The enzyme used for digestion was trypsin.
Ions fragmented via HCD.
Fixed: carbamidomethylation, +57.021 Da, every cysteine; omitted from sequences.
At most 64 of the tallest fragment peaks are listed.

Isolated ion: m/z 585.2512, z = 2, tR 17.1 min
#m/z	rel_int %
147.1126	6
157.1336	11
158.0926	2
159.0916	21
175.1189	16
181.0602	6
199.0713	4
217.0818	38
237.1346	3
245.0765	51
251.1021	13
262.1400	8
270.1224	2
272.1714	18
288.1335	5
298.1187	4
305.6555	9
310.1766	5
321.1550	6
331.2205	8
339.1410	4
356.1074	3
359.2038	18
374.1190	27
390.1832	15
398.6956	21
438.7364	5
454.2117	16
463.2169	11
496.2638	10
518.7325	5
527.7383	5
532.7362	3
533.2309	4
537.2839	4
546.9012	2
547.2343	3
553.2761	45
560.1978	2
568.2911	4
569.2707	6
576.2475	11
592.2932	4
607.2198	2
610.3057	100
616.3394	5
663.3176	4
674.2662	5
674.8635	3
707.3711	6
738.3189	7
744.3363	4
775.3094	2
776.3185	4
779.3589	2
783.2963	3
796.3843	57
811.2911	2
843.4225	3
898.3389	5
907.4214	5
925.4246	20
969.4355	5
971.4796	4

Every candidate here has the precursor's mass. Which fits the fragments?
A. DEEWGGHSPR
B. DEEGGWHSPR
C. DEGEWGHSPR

Answer: A

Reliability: almost certain, 99%
Explained peaks:
175.1189  y1
272.1714  y2
359.2038  y3
496.2638  y4
610.3057  y6
305.6555  y6^2
796.3843  y7
398.6956  y7^2
925.4246  y8
463.2169  y8^2
527.7383  y9^2
245.0765  b2
374.1190  b3
560.1978  b4
898.3389  b8
158.0926  y1-NH3
592.2932  y6-H2O
779.3589  y7-NH3
390.1832  y7-NH3^2
907.4214  y8-H2O
454.2117  y8-H2O^2
518.7325  y9-H2O^2
356.1074  b3-H2O
217.0818  a2
576.2475  precursor-H2O^2
339.1410  int. GGHS
159.0916  immonium W